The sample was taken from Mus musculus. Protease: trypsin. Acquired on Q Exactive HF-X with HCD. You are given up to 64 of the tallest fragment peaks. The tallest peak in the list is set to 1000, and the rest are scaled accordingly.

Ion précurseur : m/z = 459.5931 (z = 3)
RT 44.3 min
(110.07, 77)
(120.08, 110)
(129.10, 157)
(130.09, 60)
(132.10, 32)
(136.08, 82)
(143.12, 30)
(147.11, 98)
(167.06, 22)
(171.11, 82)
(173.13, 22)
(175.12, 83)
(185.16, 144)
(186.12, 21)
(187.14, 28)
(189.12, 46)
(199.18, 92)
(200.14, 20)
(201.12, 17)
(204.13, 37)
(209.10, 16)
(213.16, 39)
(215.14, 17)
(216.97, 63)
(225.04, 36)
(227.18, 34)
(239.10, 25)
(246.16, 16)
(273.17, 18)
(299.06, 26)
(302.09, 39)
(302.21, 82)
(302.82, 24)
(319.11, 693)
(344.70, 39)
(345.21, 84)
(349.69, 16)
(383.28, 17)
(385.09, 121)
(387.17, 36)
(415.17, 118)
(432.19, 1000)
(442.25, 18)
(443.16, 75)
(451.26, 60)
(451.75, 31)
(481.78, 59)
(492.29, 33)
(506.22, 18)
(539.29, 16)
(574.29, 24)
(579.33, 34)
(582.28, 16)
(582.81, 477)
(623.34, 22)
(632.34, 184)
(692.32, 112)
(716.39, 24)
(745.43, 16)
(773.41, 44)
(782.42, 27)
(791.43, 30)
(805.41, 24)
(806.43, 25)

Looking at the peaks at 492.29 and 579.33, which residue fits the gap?
The spacing comes out at 87.04. That corresponds to serine (S), residue mass 87.03.

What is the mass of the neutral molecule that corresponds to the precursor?
(m/z − 1.00728) × 3 = 1375.757 Da.

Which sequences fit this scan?
IVSDRNLSFVAR, probability 99%

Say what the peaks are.
- 175.12: y1
- 246.16: y2
- 492.29: y4
- 579.33: y5
- 481.78: y8++
- 539.29: y9++
- 582.81: y10++
- 632.34: y11++
- 213.16: b2
- 574.29: y10-NH3++
- 623.34: y11-H2O++
- 185.16: a2
- 120.08: immonium F